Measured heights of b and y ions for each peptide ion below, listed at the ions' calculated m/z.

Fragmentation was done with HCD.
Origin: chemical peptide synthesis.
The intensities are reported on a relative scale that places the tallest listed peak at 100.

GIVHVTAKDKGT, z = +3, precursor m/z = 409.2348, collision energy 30
120.066 10 y1
171.113 26 b2
177.087 2 y2
270.181 2 b3
274.656 3 y5^2
305.182 10 y3
310.174 4 y6^2
360.698 5 y7^2
407.240 8 b4
410.232 13 y8^2
420.209 15 y4
478.762 100 y9^2
506.309 5 b5
525.309 2 b10^2
528.296 67 y10^2
548.304 13 y5
553.819 1 b11^2
607.356 3 b6
619.341 14 y6
678.393 1 b7
720.389 39 y7
819.457 40 y8
956.516 1 y9

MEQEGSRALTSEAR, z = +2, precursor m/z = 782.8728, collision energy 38
175.119 45 y1
246.156 100 y2
261.090 19 b2
389.149 11 b3
445.195 4 b8^2
452.254 2 y8^2
462.231 7 y4
495.770 4 y9^2
518.192 2 b4
524.281 32 y10^2
563.278 16 y5
588.802 3 y11^2
652.831 29 y12^2
676.362 12 y6
717.353 4 y13^2
747.400 25 y7
818.346 8 b7
889.383 3 b8
1002.467 5 b9
1103.515 4 b10
1190.547 6 b11
1319.590 35 b12
1390.627 6 b13

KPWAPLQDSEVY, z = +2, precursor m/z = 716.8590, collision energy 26
182.081 32 y1
226.155 9 b2
281.150 45 y2
411.237 2 b7^2
412.234 7 b3
468.751 6 b8^2
483.271 29 b4
512.267 14 b9^2
576.788 37 b10^2
626.322 28 b11^2
693.408 11 b6
740.310 2 y6
821.467 14 b7
936.494 13 b8
950.447 8 y8
1021.484 2 y9
1023.526 11 b9
1152.568 100 b10
1251.637 17 b11